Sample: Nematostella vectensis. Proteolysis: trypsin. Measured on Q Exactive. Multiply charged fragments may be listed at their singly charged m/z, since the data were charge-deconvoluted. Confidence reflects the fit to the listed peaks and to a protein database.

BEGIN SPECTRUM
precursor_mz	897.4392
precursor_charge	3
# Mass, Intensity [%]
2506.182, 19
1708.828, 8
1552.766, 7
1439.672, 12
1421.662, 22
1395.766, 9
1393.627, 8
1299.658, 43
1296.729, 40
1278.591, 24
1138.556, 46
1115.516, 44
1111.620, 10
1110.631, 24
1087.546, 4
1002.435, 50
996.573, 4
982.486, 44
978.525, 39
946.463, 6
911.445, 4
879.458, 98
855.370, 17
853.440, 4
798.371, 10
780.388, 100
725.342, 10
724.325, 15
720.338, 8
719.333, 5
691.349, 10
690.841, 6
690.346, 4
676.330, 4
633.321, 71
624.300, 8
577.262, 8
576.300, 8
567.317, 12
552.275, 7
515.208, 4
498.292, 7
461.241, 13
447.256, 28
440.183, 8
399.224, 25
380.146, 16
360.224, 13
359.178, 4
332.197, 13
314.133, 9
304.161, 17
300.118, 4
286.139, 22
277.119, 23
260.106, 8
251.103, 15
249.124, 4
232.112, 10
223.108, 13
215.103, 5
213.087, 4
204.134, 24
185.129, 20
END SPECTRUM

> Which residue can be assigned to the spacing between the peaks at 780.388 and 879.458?
The spacing comes out at 99.070. That corresponds to valine (V), residue mass 99.068.

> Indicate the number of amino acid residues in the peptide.
25 residues long.

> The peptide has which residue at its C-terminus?
K, lysine.

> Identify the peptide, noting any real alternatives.
AIFEYTKEPDTGSLC[Carbamidomethyl]VVFGESGVGK
Certainty: 99%
Alternatives: none found

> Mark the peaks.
{"b2": 185.129, "y2": 204.134, "int. PD": 213.087, "int. C[Carbamidomethyl]V-CO": 232.112, "int. FE-CO": 249.124, "int. C[Carbamidomethyl]V": 260.106, "int. FE": 277.119, "int. PDT": 314.133, "b3": 332.197, "int. C[Carbamidomethyl]VV": 359.178, "y4": 360.224, "int. FEY": 440.183, "y5": 447.256, "b4": 461.241, "y6": 576.300, "b5": 624.300, "y7": 633.321, "b13(2+)": 720.338, "b6": 725.342, "y8": 780.388, "b7": 853.440, "y9": 879.458, "y10": 978.525, "b8": 982.486, "y11": 1138.556, "b11-NH3": 1278.591, "b13-H2O": 1421.662, "b13": 1439.672, "b14": 1552.766, "y17": 1708.828, "y23": 2506.182}

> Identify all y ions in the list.
y2, y4, y5, y6, y7, y8, y9, y10, y11, y17 and y23.

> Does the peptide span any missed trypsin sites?
1, namely after K7.

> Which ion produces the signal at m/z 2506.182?
You are looking at y23 at m/z 2506.182, which corresponds to the last 23 residues (FEYTKEPDTGSLCVVFGESGVGK), charge 1+.

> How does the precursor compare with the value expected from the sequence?
Error +0.5 ppm vs. calculated m/z 897.4388.